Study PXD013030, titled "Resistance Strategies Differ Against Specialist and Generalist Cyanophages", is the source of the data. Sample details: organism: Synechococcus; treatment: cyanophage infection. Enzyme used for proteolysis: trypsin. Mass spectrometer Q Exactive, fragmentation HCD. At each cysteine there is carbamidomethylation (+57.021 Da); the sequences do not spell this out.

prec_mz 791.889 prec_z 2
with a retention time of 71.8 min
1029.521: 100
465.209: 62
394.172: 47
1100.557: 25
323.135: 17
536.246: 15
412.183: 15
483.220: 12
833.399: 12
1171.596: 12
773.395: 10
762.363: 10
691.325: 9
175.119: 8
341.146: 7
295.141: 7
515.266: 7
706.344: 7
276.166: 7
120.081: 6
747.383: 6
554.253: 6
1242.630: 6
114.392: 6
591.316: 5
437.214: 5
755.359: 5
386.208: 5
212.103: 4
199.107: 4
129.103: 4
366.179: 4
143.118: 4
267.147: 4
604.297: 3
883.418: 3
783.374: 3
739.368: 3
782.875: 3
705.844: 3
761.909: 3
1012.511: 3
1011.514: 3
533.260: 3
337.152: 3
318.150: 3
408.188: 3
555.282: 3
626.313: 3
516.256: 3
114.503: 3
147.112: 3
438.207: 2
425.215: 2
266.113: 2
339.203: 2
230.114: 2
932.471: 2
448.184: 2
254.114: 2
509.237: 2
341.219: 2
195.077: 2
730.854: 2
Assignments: 147.112 = y1 | 533.260 = y4 | 604.297 = y5 | 691.325 = y6 | 762.363 = y7 | 833.399 = y8 | 932.471 = y9 | 1029.521 = y10 | 515.266 = y10++ | 1100.557 = y11 | 1171.596 = y12 | 1242.630 = y13 | 341.146 = b3 | 412.183 = b4 | 483.220 = b5 | 554.253 = b6 | 129.103 = y1-H2O | 1011.514 = y10-H2O | 195.077 = b2-H2O | 323.135 = b3-H2O | 394.172 = b4-H2O | 465.209 = b5-H2O | 536.246 = b6-H2O | 783.374 = precursor-NH3++ | 212.103 = int. TQ-H2O | 230.114 = int. TQ | 339.203 = int. AAPV | 1012.511 = y10-H2O isotope
Proposed sequence: [Gln->pyro-Glu]-QTQAAAPVAASAEEQK, confident
Share of listed intensity explained: 73% | Cleavages seen: 11 of 15